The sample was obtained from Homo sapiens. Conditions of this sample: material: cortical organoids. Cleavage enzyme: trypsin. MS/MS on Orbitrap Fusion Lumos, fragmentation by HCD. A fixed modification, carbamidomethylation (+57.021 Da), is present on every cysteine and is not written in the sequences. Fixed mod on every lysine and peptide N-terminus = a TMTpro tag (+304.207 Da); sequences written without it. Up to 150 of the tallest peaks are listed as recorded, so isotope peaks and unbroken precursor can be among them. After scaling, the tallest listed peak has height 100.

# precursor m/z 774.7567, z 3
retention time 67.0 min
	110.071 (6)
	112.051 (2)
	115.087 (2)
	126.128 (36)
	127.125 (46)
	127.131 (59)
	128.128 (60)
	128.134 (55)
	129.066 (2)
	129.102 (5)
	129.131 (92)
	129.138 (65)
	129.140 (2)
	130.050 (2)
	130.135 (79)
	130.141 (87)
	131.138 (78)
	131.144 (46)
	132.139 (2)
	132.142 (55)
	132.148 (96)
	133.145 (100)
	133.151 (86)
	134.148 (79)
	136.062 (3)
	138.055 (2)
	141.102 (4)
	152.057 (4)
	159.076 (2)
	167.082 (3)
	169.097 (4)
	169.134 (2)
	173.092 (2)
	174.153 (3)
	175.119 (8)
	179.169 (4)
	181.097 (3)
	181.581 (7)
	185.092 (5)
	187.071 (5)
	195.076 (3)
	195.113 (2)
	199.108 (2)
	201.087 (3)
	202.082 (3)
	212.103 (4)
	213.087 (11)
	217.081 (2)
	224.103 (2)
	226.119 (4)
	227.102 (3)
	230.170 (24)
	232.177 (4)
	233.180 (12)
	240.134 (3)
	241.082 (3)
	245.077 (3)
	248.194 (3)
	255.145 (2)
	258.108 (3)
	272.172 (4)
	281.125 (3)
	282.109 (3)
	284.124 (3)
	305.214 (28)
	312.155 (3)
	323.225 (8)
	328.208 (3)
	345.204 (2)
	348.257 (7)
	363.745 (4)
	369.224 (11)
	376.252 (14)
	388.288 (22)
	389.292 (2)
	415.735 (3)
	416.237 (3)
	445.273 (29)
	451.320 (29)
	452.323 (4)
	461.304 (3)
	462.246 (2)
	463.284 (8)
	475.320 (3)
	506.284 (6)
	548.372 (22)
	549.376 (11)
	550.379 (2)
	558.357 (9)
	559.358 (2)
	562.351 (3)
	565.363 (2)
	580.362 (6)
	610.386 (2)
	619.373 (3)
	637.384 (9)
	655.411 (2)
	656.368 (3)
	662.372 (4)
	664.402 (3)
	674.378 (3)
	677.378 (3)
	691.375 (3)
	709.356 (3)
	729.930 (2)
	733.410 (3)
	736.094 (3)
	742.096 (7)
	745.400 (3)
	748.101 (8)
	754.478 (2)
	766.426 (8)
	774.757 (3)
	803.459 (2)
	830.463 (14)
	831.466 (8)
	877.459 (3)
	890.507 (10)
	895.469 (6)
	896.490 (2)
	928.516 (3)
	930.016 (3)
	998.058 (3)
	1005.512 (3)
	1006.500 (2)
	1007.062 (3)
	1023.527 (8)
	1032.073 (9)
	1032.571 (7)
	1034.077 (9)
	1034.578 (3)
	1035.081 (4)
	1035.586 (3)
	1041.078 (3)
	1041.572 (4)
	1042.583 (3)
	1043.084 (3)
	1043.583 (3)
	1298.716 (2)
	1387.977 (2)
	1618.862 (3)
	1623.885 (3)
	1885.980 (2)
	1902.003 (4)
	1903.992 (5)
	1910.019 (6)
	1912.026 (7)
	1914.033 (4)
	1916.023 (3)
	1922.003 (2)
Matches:
1. AS[Phospho]PNLKQEEGEK (prob. 0.99)
Monoisotopic mass: 2321.2450 Da; Bond coverage: 8 of 11; From protein: Transcriptional-regulating factor 1 (TRERF1, Q96PN7); Measured neutral mass: 2321.248 Da
Marked peaks: y1 +K at 451.320 | y2 +E at 580.362 | y3 +G at 637.384 | y4 +E at 766.426 | y5 +E at 895.469 | y6 +Q at 1023.527 | y10(2+) at 890.507 | b1 +A at 376.252 | y2-H2O at 562.351 | y3-H2O at 619.373 | y5-H2O at 877.459 | y6-H2O at 1005.512 | y6-NH3 at 1006.500 | b2-H3PO4 at 445.273 | b4-H3PO4 at 656.368 | b8-H3PO4(2+) at 729.930 | a1 at 348.257 | precursor-H3PO4(3+) at 742.096 | precursor(3+) at 774.757 | whole tag at 305.214 | tag reporter at 126.128 | tag reporter at 127.125 | tag reporter at 127.131 | tag reporter at 128.128 | tag reporter at 128.134 | tag reporter at 129.131 | tag reporter at 129.138 | tag reporter at 129.140 | tag reporter at 130.135 | tag reporter at 130.141 | tag reporter at 131.138 | tag reporter at 131.144 | tag reporter at 132.139 | tag reporter at 132.142 | tag reporter at 132.148 | tag reporter at 133.145 | tag reporter at 133.151 | tag reporter at 134.148 | y1 M+1 at 452.323